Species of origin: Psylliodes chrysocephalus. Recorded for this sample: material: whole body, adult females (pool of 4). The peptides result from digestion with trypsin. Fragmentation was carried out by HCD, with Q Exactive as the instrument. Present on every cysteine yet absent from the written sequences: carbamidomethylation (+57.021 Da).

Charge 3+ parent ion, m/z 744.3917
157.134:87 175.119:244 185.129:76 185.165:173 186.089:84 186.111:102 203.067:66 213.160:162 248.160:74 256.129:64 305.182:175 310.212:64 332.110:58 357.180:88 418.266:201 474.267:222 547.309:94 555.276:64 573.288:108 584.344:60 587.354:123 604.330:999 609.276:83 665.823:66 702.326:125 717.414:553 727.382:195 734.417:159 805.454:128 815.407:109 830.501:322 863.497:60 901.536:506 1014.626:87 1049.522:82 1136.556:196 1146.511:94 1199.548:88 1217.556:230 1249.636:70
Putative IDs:
1) ATTEGLEIESDAIAILGEIGTK, near certain
Modified residues: none; Chemical formula: C96H163N23O37; Intensity explained: 64%; Bonds covered: 13 of 21; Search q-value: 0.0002; Measured neutral mass: 2230.153 Da; Stretches of unproven order: A1-L6, E9-D11, T21-K22
Peak identities:
* 248.160 = y2
* 305.182 = y3
* 418.266 = y4
* 547.309 = y5
* 604.330 = y6
* 717.414 = y7
* 830.501 = y8
* 901.536 = y9
* 1014.626 = y10
* 573.288 = b6
* 702.326 = b7
* 815.407 = b8
* 1146.511 = b11
* 1217.556 = b12
* 256.129 = b3-H2O
* 555.276 = b6-H2O
* 1199.548 = b12-H2O
* 157.134 = int(AI-CO)
* 185.129 = int(AI)
* 203.067 = int(SD)
* 332.110 = int(ESD)